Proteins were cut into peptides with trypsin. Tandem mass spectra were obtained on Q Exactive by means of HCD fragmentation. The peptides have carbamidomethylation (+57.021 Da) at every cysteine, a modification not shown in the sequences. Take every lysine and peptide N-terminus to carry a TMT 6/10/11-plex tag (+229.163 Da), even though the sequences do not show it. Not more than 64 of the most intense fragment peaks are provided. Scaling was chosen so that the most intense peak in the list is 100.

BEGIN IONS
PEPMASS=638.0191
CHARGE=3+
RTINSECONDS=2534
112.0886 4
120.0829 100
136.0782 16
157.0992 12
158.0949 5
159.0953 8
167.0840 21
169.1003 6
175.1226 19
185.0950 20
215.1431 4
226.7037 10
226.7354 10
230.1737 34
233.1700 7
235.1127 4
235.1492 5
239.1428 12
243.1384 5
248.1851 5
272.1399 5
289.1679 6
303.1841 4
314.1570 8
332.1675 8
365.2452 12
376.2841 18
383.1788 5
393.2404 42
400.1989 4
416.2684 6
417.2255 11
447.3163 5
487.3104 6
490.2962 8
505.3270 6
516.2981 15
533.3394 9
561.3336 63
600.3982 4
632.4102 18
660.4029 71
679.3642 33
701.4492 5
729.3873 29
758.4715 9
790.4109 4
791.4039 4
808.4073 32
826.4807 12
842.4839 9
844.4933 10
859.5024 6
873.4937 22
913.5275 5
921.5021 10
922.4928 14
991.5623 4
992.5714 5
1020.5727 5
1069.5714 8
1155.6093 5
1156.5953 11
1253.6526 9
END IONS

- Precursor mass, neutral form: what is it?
  M = (m/z − 1.00728) × 3 = 1911.035 Da.

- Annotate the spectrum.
  175.1226 y1 | 289.1679 y2 | 417.2255 y3 | 516.2981 y4 | 679.3642 y5 | 808.4073 y6 | 921.5021 y7 | 1155.6093 y9 | 393.2404 b1 | 490.2962 b2 | 561.3336 b3 | 660.4029 b4 | 844.4933 b6 | 991.5623 b7 | 158.0949 y1-NH3 | 272.1399 y2-NH3 | 400.1989 y3-NH3 | 826.4807 b6-H2O | 365.2452 a1 | 533.3394 a3 | 632.4102 a4 | 157.0992 int(PS-CO) | 167.0840 int(PS-H2O) | 169.1003 int(PA) | 185.0950 int(PS) | 215.1431 int(LE-CO) | 235.1127 int(SF) | 243.1384 int(LE) | 314.1570 int(PSF-H2O) | 332.1675 int(PSF) | 112.0886 imm(R-NH3) | 120.0829 imm(F) | 136.0782 imm(Y) | 230.1737 intact tag | 992.5714 b7 iso1

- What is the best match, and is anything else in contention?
  YPAVPSFLEYVQNR
Assignment confidence: 0.99

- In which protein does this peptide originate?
  Ubiquitin C-terminal hydrolase 12 (UBP12, Q9FPT1), residues 788 to 801 (not unique: other genes encoding it, 2).

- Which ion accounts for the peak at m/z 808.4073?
  You are looking at y6 at m/z 808.4073, which corresponds to the last 6 residues (EYVQNR), charge 1+.

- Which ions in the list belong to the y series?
  y1, y2, y3, y4, y5, y6, y7 and y9.